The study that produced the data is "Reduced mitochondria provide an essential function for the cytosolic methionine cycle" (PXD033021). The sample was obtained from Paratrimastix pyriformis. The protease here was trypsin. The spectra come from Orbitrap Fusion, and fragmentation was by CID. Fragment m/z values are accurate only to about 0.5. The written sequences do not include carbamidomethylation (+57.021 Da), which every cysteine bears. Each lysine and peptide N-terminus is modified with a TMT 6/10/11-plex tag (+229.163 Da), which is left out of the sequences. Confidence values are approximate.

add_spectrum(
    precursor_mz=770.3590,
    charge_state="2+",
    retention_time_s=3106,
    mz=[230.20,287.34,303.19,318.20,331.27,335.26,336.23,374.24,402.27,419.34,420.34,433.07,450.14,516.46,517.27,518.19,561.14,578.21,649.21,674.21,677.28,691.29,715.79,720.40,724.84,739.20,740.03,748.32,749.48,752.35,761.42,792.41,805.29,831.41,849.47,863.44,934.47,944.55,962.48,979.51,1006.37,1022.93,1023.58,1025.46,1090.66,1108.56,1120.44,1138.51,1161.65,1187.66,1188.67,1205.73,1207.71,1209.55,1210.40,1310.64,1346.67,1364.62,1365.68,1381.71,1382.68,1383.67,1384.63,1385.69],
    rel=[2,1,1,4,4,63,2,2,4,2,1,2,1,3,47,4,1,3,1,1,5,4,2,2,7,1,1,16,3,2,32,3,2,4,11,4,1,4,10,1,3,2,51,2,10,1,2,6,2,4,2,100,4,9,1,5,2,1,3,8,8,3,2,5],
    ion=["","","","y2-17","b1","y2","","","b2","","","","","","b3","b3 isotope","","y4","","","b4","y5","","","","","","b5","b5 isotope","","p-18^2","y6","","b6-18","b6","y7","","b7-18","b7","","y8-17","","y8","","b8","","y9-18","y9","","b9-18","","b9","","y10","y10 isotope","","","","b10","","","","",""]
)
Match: TADCATLQDCR, 0.99
PTMs: only the fixed ones
Chemical formula: C57[13C]4H103N18[15N]O23S2
Calculated monoisotopic mass: 1538.7020 Da
Share of listed intensity explained: 83%
Source protein: PSI domain-containing protein (PAPYR_6988, A0ABQ8UE38)
Precursor neutral mass: 1538.703 Da